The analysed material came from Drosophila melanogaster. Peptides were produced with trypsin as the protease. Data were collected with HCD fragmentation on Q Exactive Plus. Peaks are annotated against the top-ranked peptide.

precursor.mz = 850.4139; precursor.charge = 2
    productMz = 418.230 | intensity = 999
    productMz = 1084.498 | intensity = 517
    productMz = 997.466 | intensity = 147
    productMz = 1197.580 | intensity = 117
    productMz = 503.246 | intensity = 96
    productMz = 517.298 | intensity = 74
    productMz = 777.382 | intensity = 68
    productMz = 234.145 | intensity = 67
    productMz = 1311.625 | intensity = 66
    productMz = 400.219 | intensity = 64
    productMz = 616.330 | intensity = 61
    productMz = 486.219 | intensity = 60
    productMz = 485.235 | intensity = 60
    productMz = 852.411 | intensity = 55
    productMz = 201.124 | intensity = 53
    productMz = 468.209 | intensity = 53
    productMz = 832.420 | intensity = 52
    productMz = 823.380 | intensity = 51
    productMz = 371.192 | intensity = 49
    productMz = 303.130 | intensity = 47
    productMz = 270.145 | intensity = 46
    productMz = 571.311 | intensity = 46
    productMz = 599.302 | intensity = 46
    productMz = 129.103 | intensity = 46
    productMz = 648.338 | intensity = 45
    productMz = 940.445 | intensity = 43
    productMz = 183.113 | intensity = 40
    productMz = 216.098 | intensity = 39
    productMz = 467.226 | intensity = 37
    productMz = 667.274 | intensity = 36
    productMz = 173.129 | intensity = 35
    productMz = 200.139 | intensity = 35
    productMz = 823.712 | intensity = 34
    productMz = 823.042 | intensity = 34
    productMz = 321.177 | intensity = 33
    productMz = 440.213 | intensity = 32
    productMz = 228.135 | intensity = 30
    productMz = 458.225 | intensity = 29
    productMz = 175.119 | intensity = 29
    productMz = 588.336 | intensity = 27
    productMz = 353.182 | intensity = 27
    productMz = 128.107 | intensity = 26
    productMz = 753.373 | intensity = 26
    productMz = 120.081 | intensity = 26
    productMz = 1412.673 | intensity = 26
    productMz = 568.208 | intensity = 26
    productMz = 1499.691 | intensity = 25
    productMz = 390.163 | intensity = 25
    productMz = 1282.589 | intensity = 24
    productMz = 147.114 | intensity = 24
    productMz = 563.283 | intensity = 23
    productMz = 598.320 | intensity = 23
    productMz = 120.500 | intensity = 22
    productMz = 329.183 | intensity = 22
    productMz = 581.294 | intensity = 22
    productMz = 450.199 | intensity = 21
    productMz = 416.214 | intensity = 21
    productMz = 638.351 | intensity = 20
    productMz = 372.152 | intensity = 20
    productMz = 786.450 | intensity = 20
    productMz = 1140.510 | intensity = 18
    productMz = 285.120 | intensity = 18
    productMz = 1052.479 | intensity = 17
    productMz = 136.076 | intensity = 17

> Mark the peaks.
y1-H2O at 129.10, immonium Y at 136.08, y1 at 147.11, a2 at 173.13, b2-H2O at 183.11, NI-CO internal at 200.14, b2 at 201.12, TN internal at 216.10, NI internal at 228.14, y2 at 234.15, b3-H2O at 270.15, STN-H2O internal at 285.12, STN internal at 303.13, y3 at 321.18, TNI internal at 329.18, b4-H2O at 371.19, SSTN internal at 390.16, y4-H2O at 400.22, STNI internal at 416.21, y4 at 418.23, b5-H2O at 485.24, b5-NH3 at 486.22, b5 at 503.25, y5 at 517.30, a6 at 588.34, b6-H2O at 598.32, b6 at 616.33, y6 at 648.34, y7 at 777.38, y8 at 940.45, y9 at 997.47, y10 at 1084.50, y11 at 1197.58, b12 at 1282.59, y12 at 1311.63, y13 at 1412.67

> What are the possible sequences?
LSSTNISGYEMVPSSK [high, 99%]

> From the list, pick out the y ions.
y1, y2, y3, y4, y5, y6, y7, y8, y9, y10, y11, y12 and y13.

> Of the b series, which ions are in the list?
b2, b5, b6 and b12.

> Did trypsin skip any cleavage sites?
None were missed.

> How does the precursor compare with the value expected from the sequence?
The deviation from the calculated m/z of 850.4140 is -0.1 ppm.